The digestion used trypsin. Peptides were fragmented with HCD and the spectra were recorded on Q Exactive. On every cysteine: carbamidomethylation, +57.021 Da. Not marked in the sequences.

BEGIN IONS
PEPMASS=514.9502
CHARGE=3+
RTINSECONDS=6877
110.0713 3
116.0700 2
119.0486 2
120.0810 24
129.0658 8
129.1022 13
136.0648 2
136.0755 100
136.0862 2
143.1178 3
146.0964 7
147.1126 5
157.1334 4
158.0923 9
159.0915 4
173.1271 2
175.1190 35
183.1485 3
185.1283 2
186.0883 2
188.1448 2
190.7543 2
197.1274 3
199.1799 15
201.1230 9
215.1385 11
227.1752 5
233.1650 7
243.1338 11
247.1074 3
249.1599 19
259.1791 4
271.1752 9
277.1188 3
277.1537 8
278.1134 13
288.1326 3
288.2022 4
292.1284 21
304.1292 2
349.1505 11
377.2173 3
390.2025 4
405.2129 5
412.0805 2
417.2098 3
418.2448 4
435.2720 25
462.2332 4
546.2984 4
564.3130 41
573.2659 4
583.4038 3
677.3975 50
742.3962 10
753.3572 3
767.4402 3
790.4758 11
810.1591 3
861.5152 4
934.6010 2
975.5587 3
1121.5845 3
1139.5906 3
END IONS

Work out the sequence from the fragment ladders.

The precursor ion (m/z 514.9502, charge 3+) has a neutral mass of 1541.829 Da.

y ions: C-terminus first, starting mass water plus a proton (19.018):
y1 175.1190: +156.1012 = R
y2 288.2022: +113.0832 = L/I
y3 435.2720: +147.0698 = F
y4 564.3130: +129.0410 = E
y5 677.3975: +113.0845 = L/I
y6 790.4758: +113.0783 = L/I
y7 861.5152: +71.0394 = A
y8 975.5587: +114.0435 = N
The gap from the last y ion to the whole peptide (MH+) is 567.28, which corresponds to a gap, not read here

The b series is read from the N-terminus and starts from a proton (1.007):
b(n) 129.0658: +128.0585 = possibly Q, or A + G
b(n) 292.1284: +163.0626 = Y
b(n) 405.2129: +113.0845 = L/I
b(n) 753.3572: +348.1443 = a gap, not read here

The complement of y 975.5587 lies 163.07 from b 405.2129: Y

Partial sequence: <gap 128.0585>YLYNALLEFLR. Mass does not tell L from I, so L stands for either.

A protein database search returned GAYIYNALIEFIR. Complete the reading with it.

- GA: calculated 128.059, observed 128.0585
Peptide mass: 1541.824 Da (calculated).

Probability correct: 99%
Peaks accounted for: [(120.08, "imm. F"), (129.07, "b2"), (136.08, "imm. Y"), (157.13, "int(AL-CO)"), (158.09, "y1-NH3"), (175.12, "y1"), (185.13, "int(AL)"), (186.09, "int(NA)"), (199.18, "int(LI-CO)"), (215.14, "int(IE-CO)"), (227.18, "int(LI)"), (243.13, "int(IE)"), (249.16, "int(YI-CO)"), (271.18, "y2-NH3"), (277.12, "int(EF)"), (277.15, "int(YI)"), (278.11, "int(YN)"), (288.20, "y2"), (292.13, "b3"), (349.15, "int(YNA)"), (377.22, "a4"), (390.20, "int(IEF)"), (405.21, "b4"), (418.24, "y3-NH3"), (435.27, "y3"), (462.23, "int(IYNA)"), (546.30, "y4-H2O"), (564.31, "y4"), (677.40, "y5"), (753.36, "b7"), (790.48, "y6"), (861.52, "y7"), (975.56, "y8")]